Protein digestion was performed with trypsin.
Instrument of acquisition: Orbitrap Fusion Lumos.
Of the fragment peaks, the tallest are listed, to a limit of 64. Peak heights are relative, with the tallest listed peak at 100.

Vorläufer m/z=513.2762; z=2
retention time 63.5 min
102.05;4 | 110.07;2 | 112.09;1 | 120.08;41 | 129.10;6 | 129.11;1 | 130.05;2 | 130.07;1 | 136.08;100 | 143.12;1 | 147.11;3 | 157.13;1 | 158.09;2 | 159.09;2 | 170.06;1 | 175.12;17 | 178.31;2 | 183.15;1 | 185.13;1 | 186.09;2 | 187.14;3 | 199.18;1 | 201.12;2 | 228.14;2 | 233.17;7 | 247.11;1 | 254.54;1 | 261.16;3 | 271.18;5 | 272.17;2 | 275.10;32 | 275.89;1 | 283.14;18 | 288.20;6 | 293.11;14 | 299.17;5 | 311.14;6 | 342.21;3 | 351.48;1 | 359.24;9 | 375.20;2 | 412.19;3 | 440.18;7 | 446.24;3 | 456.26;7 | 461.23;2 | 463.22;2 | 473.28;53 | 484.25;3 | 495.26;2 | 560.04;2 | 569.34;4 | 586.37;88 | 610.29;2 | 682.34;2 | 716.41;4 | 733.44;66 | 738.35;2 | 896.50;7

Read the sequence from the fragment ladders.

Neutral precursor mass: 1024.538 Da, from m/z 513.2762 at charge 2+.

Series: y; read from: C-terminus; start: water plus a proton (19.018):
y1 175.12: +156.10 = R
y2 288.20: +113.08 = L/I
y3 359.24: +71.04 = A
y5 586.37: +227.13 = possibly A + R, or L/I + N, or Q + V
y6 733.44: +147.07 = F
y7 896.50: +163.06 = Y
Delta mass, final y ion to intact peptide (MH+): 129.05 = E

Reading the b ions from the N-terminus, with a proton (1.007) as the start:
b2 293.11: +292.10 = possibly E + Y
b3 440.18: +147.07 = F
b ion 738.35: +298.17 = unidentified residues
From the final b ion to the full peptide (MH+, water subtracted): 269.18 = possibly L/I + R

So far the sequence reads EYF[227.13]ALR, with masses in place of the unread parts. I and L are not distinguished.

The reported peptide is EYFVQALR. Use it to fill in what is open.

Gap 227.13 -> VQ (227.127)
Total: 1024.534 Da calculated, 1024.538 Da from the precursor.

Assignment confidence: firm, 99%
Assigned peaks:
  102.05 a1
  112.09 imm(R-NH3)
  120.08 imm(F)
  129.11 imm(R)
  136.08 imm(Y)
  158.09 y1-NH3
  175.12 y1
  228.14 VQ internal
  271.18 y2-NH3
  275.10 b2-H2O
  283.14 YF-CO internal
  288.20 y2
  293.11 b2
  299.17 VQA internal
  311.14 YF internal
  342.21 y3-NH3
  359.24 y3
  375.20 FVQ internal
  412.19 a3
  440.18 b3
  446.24 FVQA internal
  569.34 y5-NH3
  586.37 y5
  716.41 y6-NH3
  733.44 y6
  738.35 b6
  896.50 y7